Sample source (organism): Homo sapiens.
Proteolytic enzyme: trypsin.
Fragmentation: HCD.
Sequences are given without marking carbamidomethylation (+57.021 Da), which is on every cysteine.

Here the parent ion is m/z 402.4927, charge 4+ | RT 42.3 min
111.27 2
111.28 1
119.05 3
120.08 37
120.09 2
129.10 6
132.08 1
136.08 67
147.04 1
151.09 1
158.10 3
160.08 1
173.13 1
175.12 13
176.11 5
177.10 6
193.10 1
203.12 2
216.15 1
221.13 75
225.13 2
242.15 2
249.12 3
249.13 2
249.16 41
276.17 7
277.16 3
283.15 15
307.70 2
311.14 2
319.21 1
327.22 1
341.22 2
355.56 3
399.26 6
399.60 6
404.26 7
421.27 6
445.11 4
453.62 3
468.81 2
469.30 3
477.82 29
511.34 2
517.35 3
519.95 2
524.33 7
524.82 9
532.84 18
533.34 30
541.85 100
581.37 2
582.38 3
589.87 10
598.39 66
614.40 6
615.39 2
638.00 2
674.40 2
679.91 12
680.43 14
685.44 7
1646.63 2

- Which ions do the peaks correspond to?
  y9²⁺ = 541.85; a2 = 221.13; Y immonium = 136.08; y10²⁺ = 598.39; int(YL-CO) = 249.16; F immonium = 120.08; y9-NH3²⁺ = 533.34; y8²⁺ = 477.82; y9-H2O²⁺ = 532.84; int(FY-CO) = 283.15; y1 = 175.12; y11²⁺ = 679.91; y10-NH3²⁺ = 589.87; y6 = 685.44; y3 = 404.26; y2 = 276.17; y10³⁺ iso1 = 399.60; y5 = 614.40; y7²⁺ = 421.27; y10³⁺ = 399.26; b2 = 249.12; int(YL) = 277.16; y4 = 517.35; y8-NH3²⁺ = 469.30; y11³⁺ = 453.62; int(LQLR) = 511.34; y8-H2O²⁺ = 468.81; int(LQ) = 242.15; y5²⁺ = 307.70; int(FY) = 311.14

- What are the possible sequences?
  TFYLQLRAPLKTR [99%]

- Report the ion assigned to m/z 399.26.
  m/z 399.26 is labelled y10³⁺, which refers to the last 10 residues (LQLRAPLKTR), charge 3+.

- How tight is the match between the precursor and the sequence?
  A theoretical m/z of 402.4912 puts the error at +3.8 ppm.